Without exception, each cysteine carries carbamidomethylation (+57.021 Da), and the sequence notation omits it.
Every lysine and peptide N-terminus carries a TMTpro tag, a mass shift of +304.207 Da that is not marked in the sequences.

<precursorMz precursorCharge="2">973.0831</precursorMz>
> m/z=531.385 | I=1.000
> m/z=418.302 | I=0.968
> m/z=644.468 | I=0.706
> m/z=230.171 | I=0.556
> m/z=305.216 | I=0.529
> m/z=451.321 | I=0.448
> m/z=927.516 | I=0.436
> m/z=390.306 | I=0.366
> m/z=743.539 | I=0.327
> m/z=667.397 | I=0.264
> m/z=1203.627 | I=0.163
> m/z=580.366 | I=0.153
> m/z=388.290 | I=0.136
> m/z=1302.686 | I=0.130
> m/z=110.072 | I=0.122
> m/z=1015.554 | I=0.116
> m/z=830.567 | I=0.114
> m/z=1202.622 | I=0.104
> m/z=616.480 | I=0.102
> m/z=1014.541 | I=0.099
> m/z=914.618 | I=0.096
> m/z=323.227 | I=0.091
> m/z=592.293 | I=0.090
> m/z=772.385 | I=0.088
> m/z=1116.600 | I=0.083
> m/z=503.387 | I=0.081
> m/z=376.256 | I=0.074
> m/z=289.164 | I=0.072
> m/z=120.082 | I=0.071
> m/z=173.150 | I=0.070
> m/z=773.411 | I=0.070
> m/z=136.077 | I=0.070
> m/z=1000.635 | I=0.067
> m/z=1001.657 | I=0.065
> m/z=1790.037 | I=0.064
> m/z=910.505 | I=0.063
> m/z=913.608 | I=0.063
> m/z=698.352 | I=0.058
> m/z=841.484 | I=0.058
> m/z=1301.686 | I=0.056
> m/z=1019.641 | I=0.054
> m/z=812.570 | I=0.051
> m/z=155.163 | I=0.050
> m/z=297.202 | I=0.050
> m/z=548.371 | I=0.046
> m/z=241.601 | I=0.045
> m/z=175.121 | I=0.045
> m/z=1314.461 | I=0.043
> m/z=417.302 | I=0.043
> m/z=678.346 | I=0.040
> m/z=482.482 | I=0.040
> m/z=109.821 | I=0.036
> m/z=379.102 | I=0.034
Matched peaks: Imm-Y 136.077; tag ion 305.216; a1 390.306; b1 418.302; y1 451.321; a2 503.387; b2 531.385; y2 580.366; a3 616.480; b3 644.468; y3 667.397; b4 743.539; b5-H2O 812.570; b5 830.567; b6-H2O 913.608; y5 927.516; b7-H2O 1000.635; y6 1014.541; y8 1202.622; y9 1301.686
Likeliest peptide: LLIVSTSPYSEK - confident
Modifications: only the fixed ones
Precursor error: +4.5 ppm
Explained intensity: 68%
Bond coverage: 10 of 11
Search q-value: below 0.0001
Species: Mus musculus

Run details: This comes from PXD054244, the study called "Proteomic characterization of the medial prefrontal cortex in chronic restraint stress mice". The sample was obtained from Mus musculus. Conditions of this sample: material: medial prefrontal cortex. Digest: trypsin. Instrument: Orbitrap Fusion Lumos.